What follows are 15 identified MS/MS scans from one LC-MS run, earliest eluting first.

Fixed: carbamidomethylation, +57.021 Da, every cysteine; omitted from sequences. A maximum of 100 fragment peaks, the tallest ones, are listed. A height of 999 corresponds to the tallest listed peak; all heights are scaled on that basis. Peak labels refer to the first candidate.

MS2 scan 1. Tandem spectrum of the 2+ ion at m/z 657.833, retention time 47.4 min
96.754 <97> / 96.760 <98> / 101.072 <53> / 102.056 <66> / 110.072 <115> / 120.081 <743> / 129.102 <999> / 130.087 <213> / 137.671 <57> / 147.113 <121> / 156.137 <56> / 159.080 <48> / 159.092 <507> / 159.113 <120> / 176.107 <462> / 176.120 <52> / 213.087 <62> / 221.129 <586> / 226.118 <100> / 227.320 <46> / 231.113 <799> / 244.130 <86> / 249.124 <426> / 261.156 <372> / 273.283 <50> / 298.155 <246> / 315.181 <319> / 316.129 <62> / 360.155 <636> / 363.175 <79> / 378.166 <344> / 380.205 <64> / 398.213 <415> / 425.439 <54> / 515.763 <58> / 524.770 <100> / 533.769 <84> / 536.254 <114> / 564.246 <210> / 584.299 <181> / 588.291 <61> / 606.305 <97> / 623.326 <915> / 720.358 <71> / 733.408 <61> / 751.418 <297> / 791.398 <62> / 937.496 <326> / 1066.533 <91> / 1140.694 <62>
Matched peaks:
147.113	y(1) +K
261.156	y(2) +N
398.213	y(3) +H
623.326	y(5) +PQ
751.418	y(6) +K
937.496	y(7) +W
1066.533	y(8) +E
533.769	y(8)++
584.299	y(9)++ +T
249.124	b(2) +FT
378.166	b(3) +E
564.246	b(4) +W
129.102	y(1)-H2O
130.087	y(1)-NH3
244.130	y(2)-NH3
380.205	y(3)-H2O
606.305	y(5)-NH3
524.770	y(8)-H2O++
231.113	b(2)-H2O
360.155	b(3)-H2O
221.129	a(2)
536.254	a(4)
226.118	internal PQ
315.181	internal WK
316.129	internal EW
363.175	internal PQH
101.072	immonium Q
102.056	immonium E
110.072	immonium H
120.081	immonium F
159.092	immonium W
First choice: FTEWKPQHNK
How sure: very high, 99%
Intensity explained: 84%

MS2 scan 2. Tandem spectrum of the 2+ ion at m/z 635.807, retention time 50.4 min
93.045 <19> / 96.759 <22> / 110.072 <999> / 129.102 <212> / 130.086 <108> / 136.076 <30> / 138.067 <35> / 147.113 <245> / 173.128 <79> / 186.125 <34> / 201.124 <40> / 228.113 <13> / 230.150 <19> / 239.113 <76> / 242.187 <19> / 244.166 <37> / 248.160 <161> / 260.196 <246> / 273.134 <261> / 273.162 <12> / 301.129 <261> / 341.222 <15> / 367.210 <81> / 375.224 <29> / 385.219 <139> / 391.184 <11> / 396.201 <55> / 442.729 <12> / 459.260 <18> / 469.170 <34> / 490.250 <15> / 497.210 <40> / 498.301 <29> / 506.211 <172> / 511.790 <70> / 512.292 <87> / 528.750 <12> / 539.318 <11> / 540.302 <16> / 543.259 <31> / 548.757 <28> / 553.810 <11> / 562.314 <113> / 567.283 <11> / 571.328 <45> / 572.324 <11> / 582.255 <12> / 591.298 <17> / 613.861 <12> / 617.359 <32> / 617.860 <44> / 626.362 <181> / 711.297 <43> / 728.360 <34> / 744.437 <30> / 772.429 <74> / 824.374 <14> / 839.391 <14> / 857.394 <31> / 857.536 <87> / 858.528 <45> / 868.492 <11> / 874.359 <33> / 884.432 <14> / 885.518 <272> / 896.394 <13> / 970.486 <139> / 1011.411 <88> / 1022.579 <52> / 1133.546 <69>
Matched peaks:
147.113	y(1) +K
260.196	y(2) +I
375.224	y(3) +D
490.250	y(4) +D
591.298	y(5) +T
728.360	y(6) +H
857.394	y(7) +E
970.486	y(8) +L
1133.546	y(9) +Y
567.283	y(9)++
301.129	b(2) +HY
543.259	b(4) +LE
391.184	b(6)++ +HT
896.394	b(7) +D
1011.411	b(8) +D
506.211	b(8)++
129.102	y(1)-H2O
130.086	y(1)-NH3
242.187	y(2)-H2O
839.391	y(7)-H2O
396.201	b(3)-H2O
497.210	b(8)-H2O++
273.134	a(2)
239.113	internal HT
469.170	internal HTDD
110.072	immonium H
136.076	immonium Y
First choice: HYLEHTDDIK
How sure: very high, 99%
Intensity explained: 61%

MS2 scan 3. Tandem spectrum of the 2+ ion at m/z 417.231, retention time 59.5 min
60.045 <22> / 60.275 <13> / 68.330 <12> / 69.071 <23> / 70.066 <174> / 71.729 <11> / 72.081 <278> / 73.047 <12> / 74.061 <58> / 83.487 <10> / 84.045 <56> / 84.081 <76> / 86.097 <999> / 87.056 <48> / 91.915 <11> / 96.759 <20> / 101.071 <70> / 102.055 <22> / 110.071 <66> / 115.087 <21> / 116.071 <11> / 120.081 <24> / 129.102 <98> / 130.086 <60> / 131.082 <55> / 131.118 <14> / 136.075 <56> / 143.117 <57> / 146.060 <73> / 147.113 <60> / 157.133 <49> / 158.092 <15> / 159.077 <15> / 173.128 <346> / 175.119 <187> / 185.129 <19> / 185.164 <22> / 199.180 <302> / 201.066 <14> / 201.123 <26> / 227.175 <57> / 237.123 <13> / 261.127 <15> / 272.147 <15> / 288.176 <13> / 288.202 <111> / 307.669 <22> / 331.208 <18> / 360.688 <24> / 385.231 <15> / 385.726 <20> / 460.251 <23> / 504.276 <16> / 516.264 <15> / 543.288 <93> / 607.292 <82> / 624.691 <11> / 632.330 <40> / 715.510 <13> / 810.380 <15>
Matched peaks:
175.119	y(1) +R
331.208	y(3) +GV
460.251	y(4) +E
607.292	y(5) +M[Oxidation]
360.688	y(6)++ +I
227.175	b(2) +LI
158.092	y(1)-NH3
543.288	y(5)-CH4SO
199.180	a(2)
385.231	precursor-CH4SO++
261.127	internal IM[Oxidation]
72.081	immonium V
84.045	immonium E-H2O
86.097	immonium L/I
102.055	immonium E
First choice: LIM[Oxidation]EGVR
How sure: very high, 99%
Intensity explained: 53%

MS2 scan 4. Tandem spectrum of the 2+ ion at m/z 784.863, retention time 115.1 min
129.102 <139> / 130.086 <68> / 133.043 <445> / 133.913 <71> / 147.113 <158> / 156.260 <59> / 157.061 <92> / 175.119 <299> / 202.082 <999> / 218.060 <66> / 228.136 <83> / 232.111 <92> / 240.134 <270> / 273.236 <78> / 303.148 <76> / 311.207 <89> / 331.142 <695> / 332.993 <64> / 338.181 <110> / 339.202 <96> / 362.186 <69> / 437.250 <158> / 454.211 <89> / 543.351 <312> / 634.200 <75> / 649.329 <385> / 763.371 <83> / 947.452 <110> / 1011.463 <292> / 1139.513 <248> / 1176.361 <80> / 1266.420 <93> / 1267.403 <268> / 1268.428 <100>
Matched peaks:
175.119	y(1) +R
338.181	y(2) +Y
437.250	y(3) +V
649.329	y(5) +PD
763.371	y(6) +N
1011.463	y(8) +TM[Oxidation]
1139.513	y(9) +Q
331.142	b(3) +LGC
947.452	y(8)-CH4SO
303.148	a(3)
133.043	immonium C(cam)
First choice: LGCVQTM[Oxidation]NPDVYR
How sure: very high, 99%
Intensity explained: 45%

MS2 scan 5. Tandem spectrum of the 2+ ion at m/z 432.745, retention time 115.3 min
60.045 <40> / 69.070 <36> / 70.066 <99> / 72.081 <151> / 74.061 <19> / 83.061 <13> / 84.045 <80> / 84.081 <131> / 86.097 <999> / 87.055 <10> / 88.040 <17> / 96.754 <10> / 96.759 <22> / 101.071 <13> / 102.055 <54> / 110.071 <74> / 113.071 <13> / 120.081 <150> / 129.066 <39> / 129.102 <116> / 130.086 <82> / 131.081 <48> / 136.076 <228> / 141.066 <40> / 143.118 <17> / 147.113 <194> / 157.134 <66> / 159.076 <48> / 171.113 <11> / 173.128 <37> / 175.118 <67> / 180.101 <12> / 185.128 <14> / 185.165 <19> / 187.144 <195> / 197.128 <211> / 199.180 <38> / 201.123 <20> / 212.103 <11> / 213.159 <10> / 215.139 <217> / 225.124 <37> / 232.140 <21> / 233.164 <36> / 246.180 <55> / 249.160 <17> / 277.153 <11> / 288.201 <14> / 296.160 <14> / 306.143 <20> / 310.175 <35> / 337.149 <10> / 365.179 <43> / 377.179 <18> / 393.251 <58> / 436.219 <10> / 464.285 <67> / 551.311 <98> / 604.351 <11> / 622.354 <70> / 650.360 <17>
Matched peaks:
147.113	y(1) +K
246.180	y(2) +V
393.251	y(3) +F
464.285	y(4) +A
551.311	y(5) +S
622.354	y(6) +A
129.102	y(1)-H2O
130.086	y(1)-NH3
604.351	y(6)-H2O
225.124	b(2)-H2O
296.160	b(3)-H2O
102.055	a(1)
215.139	a(2)
131.081	internal AS-CO
141.066	internal AS-H2O
157.134	internal LA-CO
159.076	internal AS
185.128	internal LA
306.143	internal SAF
377.179	internal ASAF
60.045	immonium S
72.081	immonium V
84.045	immonium E-H2O
84.081	immonium K-NH3
86.097	immonium L/I
120.081	immonium F
First choice: ELASAFVK
How sure: very high, 99%
Intensity explained: 66%

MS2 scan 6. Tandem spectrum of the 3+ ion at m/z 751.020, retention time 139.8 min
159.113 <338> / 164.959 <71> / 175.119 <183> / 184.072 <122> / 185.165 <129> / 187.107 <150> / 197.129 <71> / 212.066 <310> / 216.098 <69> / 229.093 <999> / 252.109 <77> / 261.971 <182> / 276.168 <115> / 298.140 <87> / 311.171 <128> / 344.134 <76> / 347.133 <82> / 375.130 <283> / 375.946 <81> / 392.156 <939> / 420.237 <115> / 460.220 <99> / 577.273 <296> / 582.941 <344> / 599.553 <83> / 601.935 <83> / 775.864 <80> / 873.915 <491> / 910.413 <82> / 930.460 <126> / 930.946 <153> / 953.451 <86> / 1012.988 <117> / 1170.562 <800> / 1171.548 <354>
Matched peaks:
175.119	y(1) +R
1170.562	y(9)
775.864	y(12)++ +NHE
873.915	y(14)++ +PV
930.460	y(15)++ +L
229.093	b(2) +NN
392.156	b(3) +Y
577.273	y(9)-NH3++
212.066	b(2)-NH3
375.130	b(3)-NH3
197.129	internal PV
252.109	internal NH
311.171	internal PVN
First choice: NNYLPVNHEPENHELFER
How sure: high, 90%
Intensity explained: 61%

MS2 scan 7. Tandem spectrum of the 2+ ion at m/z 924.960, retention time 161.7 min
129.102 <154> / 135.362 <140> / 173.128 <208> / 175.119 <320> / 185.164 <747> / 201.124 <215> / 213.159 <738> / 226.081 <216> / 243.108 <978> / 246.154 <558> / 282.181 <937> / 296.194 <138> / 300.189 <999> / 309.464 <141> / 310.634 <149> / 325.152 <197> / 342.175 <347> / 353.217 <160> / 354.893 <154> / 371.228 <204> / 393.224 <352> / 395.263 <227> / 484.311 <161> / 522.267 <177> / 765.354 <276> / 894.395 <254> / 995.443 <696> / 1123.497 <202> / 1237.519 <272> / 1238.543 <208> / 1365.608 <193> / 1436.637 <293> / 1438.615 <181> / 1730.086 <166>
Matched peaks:
175.119	y(1) +R
246.154	y(2) +A
393.224	y(3) +F
522.267	y(4) +E
765.354	y(6) +NE
894.395	y(7) +E
995.443	y(8) +T
1123.497	y(9) +Q
1365.608	y(11) +QN
1436.637	y(12) +A
213.159	b(2) +VL
300.189	b(3) +S
484.311	b(5) +LA
282.181	b(3)-H2O
395.263	b(4)-H2O
185.164	a(2)
173.128	internal LS-CO
201.124	internal LS
243.108	internal QN
First choice: VLSLAQNQTENEEFAR
How sure: very high, 99%
Intensity explained: 75%

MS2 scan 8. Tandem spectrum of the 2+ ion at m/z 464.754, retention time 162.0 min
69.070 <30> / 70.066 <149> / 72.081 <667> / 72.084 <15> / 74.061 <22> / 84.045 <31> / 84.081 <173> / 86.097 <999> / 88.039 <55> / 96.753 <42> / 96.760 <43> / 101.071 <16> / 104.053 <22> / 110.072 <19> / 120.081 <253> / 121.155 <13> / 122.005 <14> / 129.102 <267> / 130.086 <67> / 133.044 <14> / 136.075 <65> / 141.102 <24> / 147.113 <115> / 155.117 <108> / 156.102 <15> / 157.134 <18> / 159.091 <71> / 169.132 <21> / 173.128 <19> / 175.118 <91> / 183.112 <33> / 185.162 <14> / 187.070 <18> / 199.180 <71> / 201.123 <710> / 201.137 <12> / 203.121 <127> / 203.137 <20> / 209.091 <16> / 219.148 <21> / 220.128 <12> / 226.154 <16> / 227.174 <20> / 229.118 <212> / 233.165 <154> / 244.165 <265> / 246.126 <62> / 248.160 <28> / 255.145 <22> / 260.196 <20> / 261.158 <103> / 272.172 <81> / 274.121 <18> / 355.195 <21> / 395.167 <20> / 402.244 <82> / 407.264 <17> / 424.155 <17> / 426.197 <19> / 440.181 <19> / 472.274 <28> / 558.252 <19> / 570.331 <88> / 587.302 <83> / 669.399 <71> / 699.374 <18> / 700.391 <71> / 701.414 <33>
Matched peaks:
147.113	y(1) +K
244.165	y(2) +P
472.274	y(4) +VE
587.302	y(5) +D
700.391	y(6) +L
229.118	b(2) +DI
129.102	y(1)-H2O
130.086	y(1)-NH3
226.154	y(2)-H2O
355.195	y(3)-H2O
88.039	a(1)
201.123	a(2)
199.180	internal IL-CO
227.174	internal IL
70.066	immonium P
72.081	immonium V
84.045	immonium E-H2O
84.081	immonium K-NH3
86.097	immonium L/I
First choice: DILDVEPK
How sure: very high, 98%
Intensity explained: 66%

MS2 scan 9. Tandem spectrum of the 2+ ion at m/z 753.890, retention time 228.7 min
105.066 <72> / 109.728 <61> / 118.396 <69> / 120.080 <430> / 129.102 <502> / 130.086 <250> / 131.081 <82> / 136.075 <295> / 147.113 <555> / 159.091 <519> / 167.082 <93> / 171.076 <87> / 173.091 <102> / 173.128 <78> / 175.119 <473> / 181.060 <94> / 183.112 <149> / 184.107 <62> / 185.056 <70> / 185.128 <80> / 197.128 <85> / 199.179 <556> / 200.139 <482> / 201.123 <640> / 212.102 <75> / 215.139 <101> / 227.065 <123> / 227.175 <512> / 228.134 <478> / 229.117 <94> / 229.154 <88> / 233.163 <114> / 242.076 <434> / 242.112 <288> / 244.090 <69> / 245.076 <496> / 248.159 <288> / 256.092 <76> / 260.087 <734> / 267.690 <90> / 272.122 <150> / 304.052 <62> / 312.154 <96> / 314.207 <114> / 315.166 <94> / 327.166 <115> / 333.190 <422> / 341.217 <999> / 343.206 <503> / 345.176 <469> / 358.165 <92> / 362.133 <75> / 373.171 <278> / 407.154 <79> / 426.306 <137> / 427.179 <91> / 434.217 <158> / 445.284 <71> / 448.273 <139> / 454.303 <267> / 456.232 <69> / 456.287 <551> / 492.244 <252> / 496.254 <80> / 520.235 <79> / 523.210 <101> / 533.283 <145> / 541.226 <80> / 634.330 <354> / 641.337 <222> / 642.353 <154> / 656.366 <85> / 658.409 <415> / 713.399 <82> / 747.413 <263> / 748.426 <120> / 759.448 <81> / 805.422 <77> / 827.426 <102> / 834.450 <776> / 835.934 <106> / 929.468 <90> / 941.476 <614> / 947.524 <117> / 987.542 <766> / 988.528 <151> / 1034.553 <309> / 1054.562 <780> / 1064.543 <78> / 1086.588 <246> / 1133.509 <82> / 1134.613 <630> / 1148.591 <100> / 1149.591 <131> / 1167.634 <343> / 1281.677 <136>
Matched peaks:
147.113	y(1) +K
248.159	y(2) +T
448.273	y(4) +SI
658.409	y(6) +PL
759.448	y(7) +T
987.542	y(10) +GGN
1134.613	y(11) +F
260.087	b(3) +GSD
373.171	b(4) +I
520.235	b(5) +F
129.102	y(1)-H2O
130.086	y(1)-NH3
242.076	b(3)-H2O
345.176	a(4)
492.244	a(5)
314.207	internal LSI
120.080	immonium F
First choice: GSDIFGGNTPLSITK
How sure: very high, 98%
Intensity explained: 28%
Another precursor seems to contribute: LINIINNAADIPAR (2+, m/z 754.43): y(1) 175.119, b(2) 227.175, b(3) 341.217, y(3) 343.206, b(4) 454.303, y(4) 456.287, y(6) 642.353, y(9) 941.476, y(10) 1054.562, y(12) 1281.677

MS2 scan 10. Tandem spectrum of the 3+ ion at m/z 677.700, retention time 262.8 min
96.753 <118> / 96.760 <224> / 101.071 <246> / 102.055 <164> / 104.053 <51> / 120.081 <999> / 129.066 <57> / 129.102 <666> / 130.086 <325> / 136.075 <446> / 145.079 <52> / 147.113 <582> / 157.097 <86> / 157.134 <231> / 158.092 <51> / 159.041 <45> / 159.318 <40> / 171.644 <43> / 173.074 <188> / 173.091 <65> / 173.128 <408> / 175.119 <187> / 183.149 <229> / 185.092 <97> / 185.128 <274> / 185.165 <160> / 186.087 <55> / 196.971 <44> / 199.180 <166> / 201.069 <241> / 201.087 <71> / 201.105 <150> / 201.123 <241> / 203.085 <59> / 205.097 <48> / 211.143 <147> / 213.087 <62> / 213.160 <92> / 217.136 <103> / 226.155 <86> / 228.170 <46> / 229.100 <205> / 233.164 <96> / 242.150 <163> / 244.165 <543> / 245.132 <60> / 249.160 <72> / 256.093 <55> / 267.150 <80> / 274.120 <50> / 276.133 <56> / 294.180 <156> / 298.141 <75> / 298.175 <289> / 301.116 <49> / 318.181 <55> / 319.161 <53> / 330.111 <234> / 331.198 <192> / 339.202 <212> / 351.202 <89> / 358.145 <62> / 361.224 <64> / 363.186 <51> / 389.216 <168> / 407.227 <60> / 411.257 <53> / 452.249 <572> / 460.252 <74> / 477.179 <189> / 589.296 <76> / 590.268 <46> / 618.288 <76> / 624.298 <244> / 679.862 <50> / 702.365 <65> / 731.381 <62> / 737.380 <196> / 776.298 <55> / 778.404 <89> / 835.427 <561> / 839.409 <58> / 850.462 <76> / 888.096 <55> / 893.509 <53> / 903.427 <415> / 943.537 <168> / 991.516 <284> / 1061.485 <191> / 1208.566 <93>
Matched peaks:
147.113	y(1) +K
244.165	y(2) +P
407.227	y(3) +Y
778.404	y(7)
835.427	y(8) +G
991.516	y(10) +GV
185.128	b(2) +IA
242.150	b(3) +G
389.216	b(4) +F
129.102	y(1)-H2O
130.086	y(1)-NH3
226.155	y(2)-H2O
157.134	a(2)
361.224	a(4)
276.133	internal AGF
298.141	internal AEP
318.181	internal GFI
339.202	internal PIQ
101.071	immonium Q
102.055	immonium E
120.081	immonium F
136.075	immonium Y
First choice: IAGFIAEPIQGVGGSVQYPK
How sure: high, 90%
Intensity explained: 43%

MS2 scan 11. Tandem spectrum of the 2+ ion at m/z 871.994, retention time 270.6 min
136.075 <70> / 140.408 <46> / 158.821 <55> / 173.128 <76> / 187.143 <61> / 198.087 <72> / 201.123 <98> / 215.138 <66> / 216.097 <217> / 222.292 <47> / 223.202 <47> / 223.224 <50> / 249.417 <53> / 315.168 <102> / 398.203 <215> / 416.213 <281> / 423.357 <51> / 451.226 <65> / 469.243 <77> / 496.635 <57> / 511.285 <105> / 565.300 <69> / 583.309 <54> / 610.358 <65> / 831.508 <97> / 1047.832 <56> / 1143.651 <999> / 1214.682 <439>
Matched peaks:
831.508	y(7)
1143.651	y(10) +PTN
1214.682	y(11) +A
201.123	b(2) +SI
315.168	b(3) +N
416.213	b(4) +T
398.203	b(4)-H2O
511.285	b(5)-H2O
583.309	b(6)-NH3
173.128	a(2)
187.143	internal TL-CO
198.087	internal NT-H2O
215.138	internal TL
216.097	internal NT
136.075	immonium Y
First choice: SINTLAPTNPIYLGIR
How sure: high, 90%
Intensity explained: 80%

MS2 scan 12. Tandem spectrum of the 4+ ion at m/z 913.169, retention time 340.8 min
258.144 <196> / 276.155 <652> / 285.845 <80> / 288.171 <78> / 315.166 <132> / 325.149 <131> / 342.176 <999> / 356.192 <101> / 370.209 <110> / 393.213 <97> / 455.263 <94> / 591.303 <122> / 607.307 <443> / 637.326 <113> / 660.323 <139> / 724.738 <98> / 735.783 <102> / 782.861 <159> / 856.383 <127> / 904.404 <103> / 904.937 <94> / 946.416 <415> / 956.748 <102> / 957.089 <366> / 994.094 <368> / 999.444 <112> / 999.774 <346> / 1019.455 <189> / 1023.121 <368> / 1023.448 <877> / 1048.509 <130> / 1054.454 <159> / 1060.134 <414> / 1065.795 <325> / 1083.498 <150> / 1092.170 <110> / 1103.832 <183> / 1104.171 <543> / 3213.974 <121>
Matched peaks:
276.155	y(2) +EK
591.303	y(5) +SLD
660.323	y(12)++
1019.455	y(18)++
1083.498	y(19)++ +K
956.748	y(25)+++
999.444	y(26)+++ +Q
1023.121	y(27)+++ +A
1065.795	y(28)+++ +Q
342.176	b(3) +VNQ
455.263	b(4) +L
258.144	y(2)-H2O
904.404	y(9)-NH3
325.149	b(3)-NH3
637.326	b(6)-NH3
356.192	internal NQL
370.209	internal QLQ
999.774	y(26)+++ 13C
1023.448	y(27)+++ 13C
First choice: VNQLQAQANELCDKFPDDEDEIRAGSDSLDEK
How sure: high, 90%
Intensity explained: 55%

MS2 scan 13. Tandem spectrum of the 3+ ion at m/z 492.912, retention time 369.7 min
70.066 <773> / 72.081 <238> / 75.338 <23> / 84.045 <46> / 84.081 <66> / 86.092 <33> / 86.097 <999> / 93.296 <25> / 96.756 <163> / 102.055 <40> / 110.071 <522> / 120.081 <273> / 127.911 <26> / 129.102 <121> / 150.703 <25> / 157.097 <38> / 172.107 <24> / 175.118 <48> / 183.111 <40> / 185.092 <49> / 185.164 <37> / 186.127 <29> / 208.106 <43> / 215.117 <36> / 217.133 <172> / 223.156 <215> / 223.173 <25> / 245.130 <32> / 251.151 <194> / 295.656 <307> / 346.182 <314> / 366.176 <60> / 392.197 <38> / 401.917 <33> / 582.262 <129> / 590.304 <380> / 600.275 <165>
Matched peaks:
175.118	y(1) +R
346.182	y(4) +GGG
590.304	y(6) +PF
295.656	y(6)++
251.151	b(2) +HI
366.176	b(3) +D
600.275	b(5) +FS
582.262	b(5)-H2O
223.156	a(2)
157.097	internal SP-CO
185.092	internal SP
217.133	internal PF-CO
245.130	internal PF
70.066	immonium P
86.097	immonium L/I
110.071	immonium H
120.081	immonium F
First choice: HIDFSLSSPFGGGR
How sure: high, 90%
Intensity explained: 81%

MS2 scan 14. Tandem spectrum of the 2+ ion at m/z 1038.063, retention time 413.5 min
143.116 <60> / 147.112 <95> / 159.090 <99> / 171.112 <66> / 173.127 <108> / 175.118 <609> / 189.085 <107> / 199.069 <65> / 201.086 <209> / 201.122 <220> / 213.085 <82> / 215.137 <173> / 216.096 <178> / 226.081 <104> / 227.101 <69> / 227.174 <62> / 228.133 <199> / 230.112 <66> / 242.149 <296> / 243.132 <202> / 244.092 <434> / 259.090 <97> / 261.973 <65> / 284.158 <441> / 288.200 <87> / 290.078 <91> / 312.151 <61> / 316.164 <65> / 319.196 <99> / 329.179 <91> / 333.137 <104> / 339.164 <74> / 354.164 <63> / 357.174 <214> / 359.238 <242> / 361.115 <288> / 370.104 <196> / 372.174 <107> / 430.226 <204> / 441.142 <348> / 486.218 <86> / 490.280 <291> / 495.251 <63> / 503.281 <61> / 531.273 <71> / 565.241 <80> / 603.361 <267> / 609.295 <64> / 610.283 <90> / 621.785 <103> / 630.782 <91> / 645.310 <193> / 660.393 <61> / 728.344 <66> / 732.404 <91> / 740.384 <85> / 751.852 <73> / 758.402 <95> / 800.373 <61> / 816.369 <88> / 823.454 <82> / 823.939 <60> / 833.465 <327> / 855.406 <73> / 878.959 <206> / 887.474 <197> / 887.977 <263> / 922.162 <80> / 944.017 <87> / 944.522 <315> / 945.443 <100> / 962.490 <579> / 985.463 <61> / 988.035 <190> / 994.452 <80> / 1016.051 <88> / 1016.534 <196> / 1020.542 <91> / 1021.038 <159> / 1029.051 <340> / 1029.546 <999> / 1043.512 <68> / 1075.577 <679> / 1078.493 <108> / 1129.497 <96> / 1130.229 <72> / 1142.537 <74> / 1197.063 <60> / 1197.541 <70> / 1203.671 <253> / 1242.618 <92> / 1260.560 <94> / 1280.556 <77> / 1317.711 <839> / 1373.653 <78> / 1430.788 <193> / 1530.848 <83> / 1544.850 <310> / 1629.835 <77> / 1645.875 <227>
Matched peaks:
175.118	y(1) +R
288.200	y(2) +L
359.238	y(3) +A
490.280	y(4) +M
603.361	y(5) +I
732.404	y(6) +E
962.490	y(8) +ET
1075.577	y(9) +L
1203.671	y(10) +K
1317.711	y(11) +N
1430.788	y(12) +I
1544.850	y(13) +N
1645.875	y(14) +T
823.454	y(14)++
887.474	y(15)++ +Q
944.017	y(16)++ +L
189.085	b(2) +TS
430.226	b(4) +LQ
531.273	b(5) +T
645.310	b(6) +N
758.402	b(7) +I
878.959	y(15)-NH3++
284.158	b(3)-H2O
740.384	b(7)-H2O
855.406	b(8)-NH3
503.281	a(5)
1029.051	precursor-H2O++
1029.546	precursor-NH3++
173.127	internal SL-CO
201.122	internal SL
215.137	internal LE-CO
216.096	internal TN
228.133	internal NI
230.112	internal QT
242.149	internal LQ
243.132	internal LE
329.179	internal SLQ
887.977	y(15)++ 13C
First choice: TSLQTNINKLETEIMALR
How sure: very high, 99%
Intensity explained: 58%

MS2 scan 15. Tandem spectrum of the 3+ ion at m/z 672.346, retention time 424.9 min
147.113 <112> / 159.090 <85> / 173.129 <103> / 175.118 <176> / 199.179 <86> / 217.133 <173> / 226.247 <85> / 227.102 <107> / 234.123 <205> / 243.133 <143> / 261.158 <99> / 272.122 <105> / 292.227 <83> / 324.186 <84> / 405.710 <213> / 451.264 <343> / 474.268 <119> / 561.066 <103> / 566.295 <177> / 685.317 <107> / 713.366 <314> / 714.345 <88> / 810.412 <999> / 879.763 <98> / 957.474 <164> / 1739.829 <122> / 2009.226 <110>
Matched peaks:
175.118	y(1) +R
451.264	y(3) +YI
566.295	y(4) +D
713.366	y(5) +F
810.412	y(6) +P
405.710	y(6)++
957.474	y(7) +F
685.317	b(6)-H2O
217.133	a(2)
227.102	internal PE
243.133	internal EL
First choice: FPELESLIEFPFDYIR
How sure: high, 90%
Intensity explained: 63%

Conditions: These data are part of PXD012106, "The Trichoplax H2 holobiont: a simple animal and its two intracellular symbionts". The sample was obtained from Trichoplax sp. H2. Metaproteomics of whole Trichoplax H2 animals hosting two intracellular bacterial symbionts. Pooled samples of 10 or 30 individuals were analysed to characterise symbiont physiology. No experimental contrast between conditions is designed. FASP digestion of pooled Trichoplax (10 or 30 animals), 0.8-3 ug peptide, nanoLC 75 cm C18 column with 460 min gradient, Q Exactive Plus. Experimental condition: material: whole animals. Peptides were produced with trypsin as the protease. Fragmentation was carried out by HCD.